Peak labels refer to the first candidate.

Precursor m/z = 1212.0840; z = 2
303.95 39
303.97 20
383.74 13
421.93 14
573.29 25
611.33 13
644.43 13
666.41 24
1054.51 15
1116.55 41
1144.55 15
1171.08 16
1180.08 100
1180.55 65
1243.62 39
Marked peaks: 1180.55 -> y11, 1054.51 -> y19++, 573.29 -> b5, 1144.55 -> b10, 1243.62 -> b11 +V, 1180.08 -> precursor-CH4SO++
Leading candidate: SLDKENQESLVSLNEGGM[+15.9949]ETVK 0.60 / another sequence or form 0.40
Observed mass: 2422.153 Da

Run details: Sample from Mus musculus. Recorded for this sample: strain: mHippoE-2; material: hippocampal cell line lysate; extract: RNA pulldown, streptavidin-agarose, biotin elution. The protease used was trypsin. The instrument was Q Exactive HF.